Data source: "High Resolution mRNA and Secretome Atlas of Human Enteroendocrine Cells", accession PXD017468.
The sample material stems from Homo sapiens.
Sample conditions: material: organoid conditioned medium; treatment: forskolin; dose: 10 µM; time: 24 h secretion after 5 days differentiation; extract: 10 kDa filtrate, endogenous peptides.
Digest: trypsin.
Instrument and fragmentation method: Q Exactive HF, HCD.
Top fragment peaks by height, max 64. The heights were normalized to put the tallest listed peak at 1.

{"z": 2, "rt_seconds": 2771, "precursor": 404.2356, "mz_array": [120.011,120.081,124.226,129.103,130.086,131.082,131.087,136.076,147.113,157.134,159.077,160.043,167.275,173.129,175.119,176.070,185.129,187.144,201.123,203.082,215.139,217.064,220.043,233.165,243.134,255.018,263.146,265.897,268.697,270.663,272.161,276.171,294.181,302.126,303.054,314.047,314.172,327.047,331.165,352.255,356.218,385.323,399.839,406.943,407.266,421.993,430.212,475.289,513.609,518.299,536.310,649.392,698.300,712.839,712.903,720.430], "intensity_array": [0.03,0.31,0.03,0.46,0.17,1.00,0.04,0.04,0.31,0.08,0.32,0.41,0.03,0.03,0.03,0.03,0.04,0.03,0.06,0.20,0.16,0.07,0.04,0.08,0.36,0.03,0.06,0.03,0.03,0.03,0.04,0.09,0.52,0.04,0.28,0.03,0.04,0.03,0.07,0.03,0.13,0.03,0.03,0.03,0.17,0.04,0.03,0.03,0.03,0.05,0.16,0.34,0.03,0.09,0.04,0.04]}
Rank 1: SALEIFK
ID confidence: 99%
Competing matches: none
Formula: C38H62N8O11; Theoretical neutral mass: 806.4538 Da; Error: +3.5 ppm; Intensity explained: 69%; Bonds covered: 6 of 6; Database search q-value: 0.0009; Source protein: Transforming growth factor-beta-induced protein ig-h3 (TGFBI, Q15582); Location: 649-655; Peptide ends: one end was not made by the enzyme; Order taken from the database: none
Fragment ions: 120.081: imm(F) | 129.103: y1-H2O | 130.086: y1-NH3 | 131.082: a2 | 147.113: y1 | 157.134: AL-CO internal | 159.077: b2 | 185.129: AL internal | 215.139: LE-CO internal | 243.134: LE internal | 272.161: b3 | 276.171: y2-H2O | 294.181: y2 | 314.172: ALE internal | 356.218: LEI internal | 407.266: y3 | 518.299: y4-H2O | 536.310: y4 | 649.392: y5 | 720.430: y6